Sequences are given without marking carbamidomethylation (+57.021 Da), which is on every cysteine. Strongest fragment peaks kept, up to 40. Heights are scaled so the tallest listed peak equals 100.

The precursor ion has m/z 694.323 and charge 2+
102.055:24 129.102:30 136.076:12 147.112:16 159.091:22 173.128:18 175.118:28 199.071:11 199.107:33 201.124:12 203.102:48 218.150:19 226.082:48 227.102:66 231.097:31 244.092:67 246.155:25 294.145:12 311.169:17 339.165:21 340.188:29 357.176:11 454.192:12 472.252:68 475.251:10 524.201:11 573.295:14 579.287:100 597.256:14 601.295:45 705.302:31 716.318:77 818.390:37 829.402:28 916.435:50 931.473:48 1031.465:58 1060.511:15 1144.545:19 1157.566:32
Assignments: 102.055 -> a1, 173.128 -> SL-CO internal, 175.118 -> y1, 199.107 -> EP-CO internal, 201.124 -> SL internal, 226.082 -> b2-H2O, 227.102 -> EP internal, 244.092 -> b2, 246.155 -> y2, 339.165 -> b3-H2O, 357.176 -> b3, 454.192 -> b4-H2O, 472.252 -> y4, 601.295 -> y5, 716.318 -> y6, 829.402 -> y7, 916.435 -> y8, 1031.465 -> y9, 1144.545 -> y10
Best candidate: ENLDSLDEPEAR (0.99)
Elemental formula: C56H90N16O25
Theoretical neutral mass: 1386.6263 Da
Protein's organism: Homo sapiens
Observed mass: 1386.631 Da
Stretches of unproven order: E1-N2, P9-E10

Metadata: Species of origin: Homo sapiens. Sample details: strain: K562; treatment: none (nuclear proteome); extract: nuclear extract, FASP digest; method: label-free, SAX fractionation; fraction: SAX pH 3. Fragmentation method: HCD.